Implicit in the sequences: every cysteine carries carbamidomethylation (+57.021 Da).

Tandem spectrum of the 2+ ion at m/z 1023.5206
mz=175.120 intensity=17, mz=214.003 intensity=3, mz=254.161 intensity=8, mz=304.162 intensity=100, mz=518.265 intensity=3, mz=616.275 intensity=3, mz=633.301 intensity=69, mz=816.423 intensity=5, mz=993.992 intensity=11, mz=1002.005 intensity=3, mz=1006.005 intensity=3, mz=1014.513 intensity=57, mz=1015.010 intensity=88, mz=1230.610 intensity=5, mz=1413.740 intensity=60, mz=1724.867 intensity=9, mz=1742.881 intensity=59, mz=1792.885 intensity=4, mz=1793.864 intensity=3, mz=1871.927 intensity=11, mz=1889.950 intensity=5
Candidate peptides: {"RPYTDGLGLQEAGVAVDER": "fairly high"}
Monoisotopic mass: 2045.0178 Da | From protein: Dihydrolipoyl dehydrogenase (lpdA-2, Q57AY0) | Location: 275-293 | Protein's organism: Brucella abortus | Neutral mass: 2045.027 Da
Matched peaks:
mz=175.120 intensity=17 assignment=y1, mz=214.003 intensity=3 assignment=unknown, mz=254.161 intensity=8 assignment=b2, mz=304.162 intensity=100 assignment=y2, mz=518.265 intensity=3 assignment=b4, mz=616.275 intensity=3 assignment=b5-NH3, mz=633.301 intensity=69 assignment=b5, mz=816.423 intensity=5 assignment=y8, mz=993.992 intensity=11 assignment=unknown, mz=1002.005 intensity=3 assignment=unknown, mz=1006.005 intensity=3 assignment=unknown, mz=1014.513 intensity=57 assignment=precursor-H2O^2+, mz=1015.010 intensity=88 assignment=precursor-NH3^2+, mz=1230.610 intensity=5 assignment=b11, mz=1413.740 intensity=60 assignment=y14, mz=1724.867 intensity=9 assignment=b17-H2O, mz=1742.881 intensity=59 assignment=b17, mz=1792.885 intensity=4 assignment=y17, mz=1793.864 intensity=3 assignment=unknown, mz=1871.927 intensity=11 assignment=b18, mz=1889.950 intensity=5 assignment=y18

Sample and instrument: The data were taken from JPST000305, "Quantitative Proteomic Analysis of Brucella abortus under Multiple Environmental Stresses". The sample was obtained from Brucella abortus. Recorded for this sample: strain: 104-M; material: cells. Proteins were proteolysed with trypsin. Measured on Q Exactive.